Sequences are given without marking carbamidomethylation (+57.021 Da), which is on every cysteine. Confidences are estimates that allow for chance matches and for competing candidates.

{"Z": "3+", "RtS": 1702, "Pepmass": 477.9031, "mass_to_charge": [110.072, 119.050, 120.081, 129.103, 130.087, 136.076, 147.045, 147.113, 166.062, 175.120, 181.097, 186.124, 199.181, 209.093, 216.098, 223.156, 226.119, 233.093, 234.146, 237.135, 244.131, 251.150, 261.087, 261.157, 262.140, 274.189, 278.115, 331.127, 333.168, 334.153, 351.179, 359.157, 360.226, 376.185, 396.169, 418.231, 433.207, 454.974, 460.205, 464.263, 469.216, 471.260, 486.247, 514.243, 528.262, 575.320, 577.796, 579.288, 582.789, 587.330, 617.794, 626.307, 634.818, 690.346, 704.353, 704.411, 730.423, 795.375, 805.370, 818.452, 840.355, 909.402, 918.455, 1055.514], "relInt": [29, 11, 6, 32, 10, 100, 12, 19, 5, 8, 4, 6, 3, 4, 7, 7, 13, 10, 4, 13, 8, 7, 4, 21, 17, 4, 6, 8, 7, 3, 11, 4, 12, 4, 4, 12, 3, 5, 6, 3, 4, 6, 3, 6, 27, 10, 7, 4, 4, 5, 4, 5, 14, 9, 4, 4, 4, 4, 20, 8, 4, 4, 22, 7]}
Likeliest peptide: YNVHIDDSQVNK, high
Modifications: none
Formula: C61H94N18O22
Calculated mass: 1430.6790 Da
Precursor error: +5.9 ppm
Share of listed intensity explained: 68%
Bonds covered: 10 of 11
Order not shown by the fragments: S8-Q9
Peaks accounted for: y1 = 147.113, y2 = 261.157, y3 = 360.226, y5 = 575.320, y6 = 690.346, y7 = 805.370, y8 = 918.455, y9 = 1055.514, y9 2+ = 528.262, y10 2+ = 577.796, y11 2+ = 634.818, b2 = 278.115, b4 = 514.243, y1-H2O = 129.103, y1-NH3 = 130.087, y2-NH3 = 244.131, y4-NH3 = 471.260, y11-NH3 2+ = 626.307, b2-NH3 = 261.087, b7-NH3 = 840.355, a4 = 486.247, int. SQ = 216.098, int. HI-CO = 223.156, int. VH = 237.135, int. HI = 251.150, int. DSQ = 331.127, int. NVH = 351.179, int. NVHI = 464.263, imm. H = 110.072, imm. Y = 136.076

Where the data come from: Organism of origin: Homo sapiens. The technique used to fragment the peptides was HCD.